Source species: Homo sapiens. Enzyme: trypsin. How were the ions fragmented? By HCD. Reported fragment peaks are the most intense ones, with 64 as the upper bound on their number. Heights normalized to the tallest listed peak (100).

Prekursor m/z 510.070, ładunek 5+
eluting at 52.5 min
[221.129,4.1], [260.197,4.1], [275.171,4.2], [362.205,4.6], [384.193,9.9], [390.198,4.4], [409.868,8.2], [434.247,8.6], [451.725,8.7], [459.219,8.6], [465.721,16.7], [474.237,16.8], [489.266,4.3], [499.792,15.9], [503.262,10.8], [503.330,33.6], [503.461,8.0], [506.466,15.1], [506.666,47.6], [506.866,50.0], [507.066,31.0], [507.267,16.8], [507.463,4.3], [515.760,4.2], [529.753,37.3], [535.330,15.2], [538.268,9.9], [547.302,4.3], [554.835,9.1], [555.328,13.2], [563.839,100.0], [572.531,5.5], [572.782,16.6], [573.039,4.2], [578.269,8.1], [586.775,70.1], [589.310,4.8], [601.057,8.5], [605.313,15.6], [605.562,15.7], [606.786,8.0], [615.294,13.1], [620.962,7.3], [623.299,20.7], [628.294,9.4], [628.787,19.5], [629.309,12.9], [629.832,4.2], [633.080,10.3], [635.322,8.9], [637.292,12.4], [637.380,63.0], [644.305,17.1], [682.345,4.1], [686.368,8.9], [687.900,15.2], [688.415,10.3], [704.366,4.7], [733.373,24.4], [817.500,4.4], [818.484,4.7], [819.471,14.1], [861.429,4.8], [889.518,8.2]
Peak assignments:
260.197  y2
503.330  y4
535.330  y9++
563.839  y10++
637.380  y11++
687.900  y12++
384.193  b5++
465.721  b6++
529.753  b7++
586.775  b8++
637.292  b9++
644.305  b15+++
554.835  y10-H2O++
555.328  y10-NH3++
578.269  b8-NH3++
628.294  b9-H2O++
628.787  b9-NH3++
506.466  p-H2O^5
506.666  p-NH3^5
506.866  p-NH3^5 M+1
507.066  p-NH3^5 M+2
507.267  p-NH3^5 M+3
Top hit: FRRFC[+57.0215]YQNTFGPREALSRLK
Assignment confidence: 99%
Modified residues: carbamidomethylation on C5
Molecular formula: C114H176N36O29S
Calculated monoisotopic mass: 2545.3125 Da
Share of listed intensity explained: 62%
Bond coverage: 10 of 19
Source protein: Zinc finger protein with KRAB and SCAN domains 1 (ZKSCAN1, P17029)
Organism: Homo sapiens